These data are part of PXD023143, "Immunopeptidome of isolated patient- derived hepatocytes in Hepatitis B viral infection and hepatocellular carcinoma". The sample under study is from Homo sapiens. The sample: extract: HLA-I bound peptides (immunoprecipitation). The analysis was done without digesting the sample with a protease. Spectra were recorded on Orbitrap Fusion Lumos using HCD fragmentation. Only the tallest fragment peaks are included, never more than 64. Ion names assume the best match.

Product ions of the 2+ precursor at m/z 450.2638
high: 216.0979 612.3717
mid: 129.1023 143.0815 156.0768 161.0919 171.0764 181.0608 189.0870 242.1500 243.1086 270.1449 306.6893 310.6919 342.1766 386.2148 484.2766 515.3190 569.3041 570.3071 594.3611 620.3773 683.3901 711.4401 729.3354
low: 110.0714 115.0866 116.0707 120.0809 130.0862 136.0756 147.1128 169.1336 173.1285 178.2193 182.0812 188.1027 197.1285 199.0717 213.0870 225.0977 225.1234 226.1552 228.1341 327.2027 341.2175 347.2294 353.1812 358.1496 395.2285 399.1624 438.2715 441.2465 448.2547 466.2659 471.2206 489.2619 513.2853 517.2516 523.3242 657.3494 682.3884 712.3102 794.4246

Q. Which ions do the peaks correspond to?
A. 147.1128 is y1 +K | 347.2294 is y3 +SL | 515.3190 is y5 +PA | 612.3717 is y6 +P | 306.6893 is y6++ | 711.4401 is y7 +V | 189.0870 is b2 +ST | 129.1023 is y1-H2O | 130.0862 is y1-NH3 | 594.3611 is y6-H2O | 171.0764 is b2-H2O | 270.1449 is b3-H2O | 161.0919 is a2 | 169.1336 is VP-CO internal | 197.1285 is VP internal | 353.1812 is PPAS internal | 395.2285 is TVPP internal | 466.2659 is PPASL internal

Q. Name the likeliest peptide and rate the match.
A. STVPPASLK (confidence 99%)
Looks chimeric with: SQIGAVVSH/2 at m/z 449.24, with 156.0768 is y1 | 216.0979 is b2 | 243.1086 is y2 | 342.1766 is y3 | 441.2465 is y4 | 569.3041 is y6 | 682.3884 is y7